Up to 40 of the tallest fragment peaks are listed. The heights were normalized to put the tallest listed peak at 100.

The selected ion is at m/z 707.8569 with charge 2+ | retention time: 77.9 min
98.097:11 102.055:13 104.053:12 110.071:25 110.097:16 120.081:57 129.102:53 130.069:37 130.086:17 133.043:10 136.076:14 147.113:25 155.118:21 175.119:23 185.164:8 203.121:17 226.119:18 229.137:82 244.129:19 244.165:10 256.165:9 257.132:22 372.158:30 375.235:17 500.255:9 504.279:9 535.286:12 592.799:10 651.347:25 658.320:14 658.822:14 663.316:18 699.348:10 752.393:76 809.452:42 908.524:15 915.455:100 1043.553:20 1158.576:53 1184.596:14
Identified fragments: 175.119 is y1 | 375.235 is y3 | 504.279 is y4 | 651.347 is y5 | 752.393 is y6 | 915.455 is y7 | 1043.553 is y8 | 1158.576 is y9 | 257.132 is b2 | 372.158 is b3 | 500.255 is b4 | 663.316 is b5 | 98.097 is a1 | 229.137 is a2 | 699.348 is prec-17(2+) | 244.129 is internal DK | 102.055 is immonium E | 104.053 is immonium M | 120.081 is immonium F | 136.076 is immonium Y
Sequence: [+26.0157]-VMDKYTFELSR 40%

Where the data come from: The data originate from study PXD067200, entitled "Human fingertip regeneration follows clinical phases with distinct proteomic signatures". Organism of origin: Homo sapiens. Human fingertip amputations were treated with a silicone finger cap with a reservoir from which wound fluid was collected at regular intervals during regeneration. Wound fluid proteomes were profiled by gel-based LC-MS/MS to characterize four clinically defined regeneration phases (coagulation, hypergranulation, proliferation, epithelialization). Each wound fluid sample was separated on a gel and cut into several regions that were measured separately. Experimental condition: material: wound fluid; clinical group: fingertip amputation wound; treatment: silicone finger cap. Protein cleavage by trypsin. Measurements were performed with Q Exactive HF as the instrument.